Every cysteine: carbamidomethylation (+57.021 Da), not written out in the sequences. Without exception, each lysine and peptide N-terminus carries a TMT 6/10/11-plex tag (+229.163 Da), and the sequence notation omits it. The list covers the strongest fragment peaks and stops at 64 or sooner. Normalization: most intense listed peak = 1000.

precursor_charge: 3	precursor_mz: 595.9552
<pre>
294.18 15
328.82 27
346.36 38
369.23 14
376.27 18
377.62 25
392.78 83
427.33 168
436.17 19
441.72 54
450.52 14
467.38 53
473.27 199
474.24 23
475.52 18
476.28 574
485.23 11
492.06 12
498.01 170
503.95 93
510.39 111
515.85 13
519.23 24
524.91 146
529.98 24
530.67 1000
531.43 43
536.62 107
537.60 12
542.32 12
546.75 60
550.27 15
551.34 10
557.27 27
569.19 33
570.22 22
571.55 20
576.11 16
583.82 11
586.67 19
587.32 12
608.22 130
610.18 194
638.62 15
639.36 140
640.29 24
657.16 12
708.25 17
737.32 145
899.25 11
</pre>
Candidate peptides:
1) KS(ph)QS(ph)PS(ph)PK - 99%
Modifications: phosphorylation on S2, phosphorylation on S4 and phosphorylation on S6
Precursor error: -2.6 ppm
Matched intensity: 38%
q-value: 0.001
Protein match: Protein SCAF11 (SCAF11, Q99590)
Location: 829-836
Species: Homo sapiens
Order not shown by the fragments: K1-S2, P5-S6, P7-K8
Labelled peaks: 328.82 b2-H3PO4++ | 377.62 b2++ | 392.78 b3-H3PO4++ | 441.72 b3++ | 473.27 y2 | 474.24 y2 isotope | 476.28 b4-H3PO4++ | 524.91 b5-H3PO4++ | 608.22 b6-H3PO4++ | 639.36 y4-H3PO4 | 737.32 y4

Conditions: The biological source of the sample is Homo sapiens. Sample conditions: strain: HEK293T; material: cells; extract: phosphopeptide enrichment (Fe-NTA); fraction: 2. Digest: trypsin. How were the spectra acquired? On Orbitrap Fusion Lumos, using CID. The fragment scans are low resolution (about ±0.5 m/z).